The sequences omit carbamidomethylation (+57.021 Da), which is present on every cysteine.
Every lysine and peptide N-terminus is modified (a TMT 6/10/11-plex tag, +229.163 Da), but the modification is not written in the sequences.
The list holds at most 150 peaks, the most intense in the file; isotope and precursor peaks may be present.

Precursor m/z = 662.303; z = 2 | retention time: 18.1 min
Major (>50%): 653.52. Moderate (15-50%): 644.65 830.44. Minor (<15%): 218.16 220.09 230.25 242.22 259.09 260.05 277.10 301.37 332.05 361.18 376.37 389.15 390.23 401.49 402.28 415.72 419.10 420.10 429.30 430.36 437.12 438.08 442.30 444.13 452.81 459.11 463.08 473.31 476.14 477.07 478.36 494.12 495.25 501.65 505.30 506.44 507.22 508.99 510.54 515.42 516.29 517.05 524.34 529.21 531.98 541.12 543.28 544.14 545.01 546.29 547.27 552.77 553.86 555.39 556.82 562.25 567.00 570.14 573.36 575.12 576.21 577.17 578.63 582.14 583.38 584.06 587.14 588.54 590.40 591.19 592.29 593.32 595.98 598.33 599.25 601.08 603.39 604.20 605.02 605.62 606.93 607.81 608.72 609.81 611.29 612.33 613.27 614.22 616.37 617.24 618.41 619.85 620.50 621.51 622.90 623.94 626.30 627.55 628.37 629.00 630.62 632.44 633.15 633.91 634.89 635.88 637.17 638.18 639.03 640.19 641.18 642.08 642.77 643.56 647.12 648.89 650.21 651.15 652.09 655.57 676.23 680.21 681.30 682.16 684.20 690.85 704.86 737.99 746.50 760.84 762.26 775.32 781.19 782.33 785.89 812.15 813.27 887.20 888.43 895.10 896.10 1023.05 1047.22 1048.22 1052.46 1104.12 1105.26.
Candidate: AQNTWGCGNS - 99%
Modified residues: only the fixed ones
Chemical formula: C51[13C]4H83N16[15N]O19S
Calculated monoisotopic mass: 1322.5876 Da
Explained intensity: 42%
Backbone bonds with an ion: 4 of 9
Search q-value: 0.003
From protein: Prelamin-A/C (LMNA, P02545)
Protein positions: 516-525
Observed mass: 1322.591 Da
Peptide ends: one end was not made by the enzyme
Stretches of unproven order: A1-N3, C7-S10
Annotated peaks:
- y4, 437.12
- y4 isotope, 438.08
- y5-NH3, 477.07
- y5, 494.12
- y5 isotope, 495.25
- b3, 543.28
- b3 isotope, 544.14
- b4-H2O, 626.30
- precursor-H2O++, 653.52
- y6, 680.21
- y6 isotope, 681.30
- b5, 830.44

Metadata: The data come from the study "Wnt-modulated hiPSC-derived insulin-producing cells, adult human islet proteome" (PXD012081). Sample origin: Homo sapiens. Cells and islets lysed, FASP digestion, TMT 11-plex labelling, offline basic pH reversed-phase fractionation into 12 fractions; nanoLC (Accucore C18, 2.5 h gradient) on Orbitrap Fusion with multi-notch SPS-MS3 quantification. Conditions of this sample: run type: fraction series; material: hiPSC-derived pancreatic endocrine cells and adult pancreatic islets (mixed in TMT pool); extract: basic pH reversed-phase peptide fraction. Protease for the digest: trypsin. The instrument was Orbitrap Fusion, and the fragmentation method was CID. Low-resolution MS/MS; allow 0.5 m/z on fragment masses.